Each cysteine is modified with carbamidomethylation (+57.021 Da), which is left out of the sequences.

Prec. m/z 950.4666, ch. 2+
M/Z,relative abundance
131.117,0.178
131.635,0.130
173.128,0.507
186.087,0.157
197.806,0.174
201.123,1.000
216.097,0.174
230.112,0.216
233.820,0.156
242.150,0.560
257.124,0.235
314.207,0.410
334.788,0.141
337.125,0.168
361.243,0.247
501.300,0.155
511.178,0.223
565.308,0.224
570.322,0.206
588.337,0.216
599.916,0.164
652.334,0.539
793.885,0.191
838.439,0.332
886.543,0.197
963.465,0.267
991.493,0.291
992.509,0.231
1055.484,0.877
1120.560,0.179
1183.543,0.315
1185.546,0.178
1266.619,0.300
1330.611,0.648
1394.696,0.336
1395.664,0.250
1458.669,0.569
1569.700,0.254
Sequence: SLIQGAFQGCSVSGM[+15.9949]TLK (99%)
PTMs: oxidation on M15
Elemental formula: C80H134N22O27S2
Bonds covered: 9 of 17
From protein: Zinc finger MYM-type protein 4 (ZMYM4, Q5VZL5)
Protein's organism: Homo sapiens
Neutral mass: 1898.919 Da
Ion assignments: {"y3": 361.243, "y6": 652.334, "y8": 838.439, "y10": 1055.484, "y11": 1183.543, "y12": 1330.611, "y14": 1458.669, "b2": 201.123, "b3": 314.207, "b6": 570.322, "y5-CH4SO": 501.300, "y6-CH4SO": 588.337, "y10-CH4SO": 991.493, "y12-CH4SO": 1266.619, "y15-NH3": 1569.700, "a2": 173.128, "internal QG": 186.087, "internal IQ": 242.150, "internal QGA": 257.124, "y10-CH4SO iso1": 992.509}

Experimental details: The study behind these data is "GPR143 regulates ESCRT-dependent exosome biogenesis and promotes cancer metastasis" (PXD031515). The sample comes from Homo sapiens. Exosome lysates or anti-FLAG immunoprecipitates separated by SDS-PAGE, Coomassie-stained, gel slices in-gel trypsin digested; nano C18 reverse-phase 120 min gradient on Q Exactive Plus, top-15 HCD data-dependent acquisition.